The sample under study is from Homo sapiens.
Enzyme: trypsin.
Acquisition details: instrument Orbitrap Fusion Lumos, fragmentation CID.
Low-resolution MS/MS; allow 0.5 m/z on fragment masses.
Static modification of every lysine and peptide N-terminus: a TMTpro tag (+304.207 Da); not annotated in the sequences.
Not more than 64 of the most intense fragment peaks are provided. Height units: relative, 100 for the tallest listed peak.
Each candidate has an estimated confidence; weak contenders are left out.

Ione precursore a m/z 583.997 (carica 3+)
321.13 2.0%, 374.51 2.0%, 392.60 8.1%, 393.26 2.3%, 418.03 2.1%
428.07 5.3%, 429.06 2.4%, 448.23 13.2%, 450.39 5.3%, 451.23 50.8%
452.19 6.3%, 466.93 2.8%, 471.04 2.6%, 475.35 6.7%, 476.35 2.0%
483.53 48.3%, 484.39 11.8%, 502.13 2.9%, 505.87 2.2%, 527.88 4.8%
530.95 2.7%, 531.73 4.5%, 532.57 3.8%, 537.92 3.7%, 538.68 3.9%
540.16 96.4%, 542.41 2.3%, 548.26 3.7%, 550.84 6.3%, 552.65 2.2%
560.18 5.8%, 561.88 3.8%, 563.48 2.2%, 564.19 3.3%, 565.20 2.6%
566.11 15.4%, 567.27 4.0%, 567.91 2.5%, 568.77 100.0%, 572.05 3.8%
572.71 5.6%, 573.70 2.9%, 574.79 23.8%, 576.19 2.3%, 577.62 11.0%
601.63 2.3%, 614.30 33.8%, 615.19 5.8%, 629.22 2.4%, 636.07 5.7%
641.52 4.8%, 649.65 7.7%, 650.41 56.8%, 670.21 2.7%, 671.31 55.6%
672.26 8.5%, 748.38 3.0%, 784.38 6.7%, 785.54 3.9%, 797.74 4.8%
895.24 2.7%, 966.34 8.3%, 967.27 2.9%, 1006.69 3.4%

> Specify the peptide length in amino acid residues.
The peptide is 10 residues long.

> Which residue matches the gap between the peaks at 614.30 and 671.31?
The gap is 57.01, which matches glycine (G), residue mass 57.02.

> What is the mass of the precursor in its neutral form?
1748.969 Da, where the mass equals 3 times (m/z − 1.00728).

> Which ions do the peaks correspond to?
y1+ (451.23) | y2+ (614.30) | y3+ (671.31) | y4+ (784.38) | y4++ (392.60) | b4+ (748.38) | b5++ (448.23) | b6+ (966.34) | b6++ (483.53) | b7++ (540.16) | b8++ (568.77) | b9++ (650.41) | y1+ M+1 (452.19) | y2+ M+1 (615.19) | y3+ M+1 (672.26) | y4+ M+1 (785.54) | b6+ M+1 (967.27)

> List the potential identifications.
SQNNFALGYK 99%

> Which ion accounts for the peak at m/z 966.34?
That's b6+ at m/z 966.34, in other words the first 6 residues (SQNNFA), charge 1+.